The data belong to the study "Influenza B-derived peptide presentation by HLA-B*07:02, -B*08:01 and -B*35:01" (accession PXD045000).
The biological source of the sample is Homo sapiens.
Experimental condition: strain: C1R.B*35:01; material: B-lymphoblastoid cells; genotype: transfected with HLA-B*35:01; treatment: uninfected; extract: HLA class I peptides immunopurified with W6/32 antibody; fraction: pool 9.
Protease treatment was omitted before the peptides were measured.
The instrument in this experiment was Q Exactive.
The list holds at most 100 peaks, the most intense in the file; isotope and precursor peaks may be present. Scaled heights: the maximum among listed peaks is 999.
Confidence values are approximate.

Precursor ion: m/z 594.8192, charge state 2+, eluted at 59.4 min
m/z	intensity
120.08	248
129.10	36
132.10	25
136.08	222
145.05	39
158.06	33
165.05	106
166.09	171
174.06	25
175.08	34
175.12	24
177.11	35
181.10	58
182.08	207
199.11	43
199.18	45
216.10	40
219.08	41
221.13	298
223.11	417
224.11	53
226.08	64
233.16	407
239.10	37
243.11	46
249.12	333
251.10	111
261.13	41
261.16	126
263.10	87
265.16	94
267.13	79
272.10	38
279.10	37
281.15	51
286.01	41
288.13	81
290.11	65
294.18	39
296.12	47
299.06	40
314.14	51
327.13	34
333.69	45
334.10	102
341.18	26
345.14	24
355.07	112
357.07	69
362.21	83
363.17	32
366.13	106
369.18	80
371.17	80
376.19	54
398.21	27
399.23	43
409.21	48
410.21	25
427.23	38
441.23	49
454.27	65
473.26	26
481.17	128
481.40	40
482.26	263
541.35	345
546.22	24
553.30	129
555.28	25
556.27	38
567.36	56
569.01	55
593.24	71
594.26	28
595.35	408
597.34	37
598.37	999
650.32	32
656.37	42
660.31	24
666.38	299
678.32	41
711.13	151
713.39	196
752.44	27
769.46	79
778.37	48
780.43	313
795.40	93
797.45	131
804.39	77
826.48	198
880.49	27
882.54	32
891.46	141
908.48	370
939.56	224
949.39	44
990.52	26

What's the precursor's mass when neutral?
1187.624 Da, found by subtracting 1.00728 from the m/z and multiplying the difference by 2.

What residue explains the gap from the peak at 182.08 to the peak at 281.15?
A difference of 99.07 is observed; it matches valine (V), residue mass 99.07.

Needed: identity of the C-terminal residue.
Tyrosine, symbol Y.

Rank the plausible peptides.
* IPDGVLANQVY 98%

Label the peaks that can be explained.
908.48 b9; 780.43 b8; 666.38 b7; 482.26 b5; 136.08 Imm-Y; 182.08 y1; 891.46 b9-NH3; 454.27 a5; 281.15 y2; 409.21 y3; 752.44 a8; 880.49 a9; 990.52 b10-NH3; 410.21 y3 iso1

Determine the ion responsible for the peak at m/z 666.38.
The ion b7 gives the peak at m/z 666.38; it corresponds to the first 7 residues (IPDGVLA), charge 1+.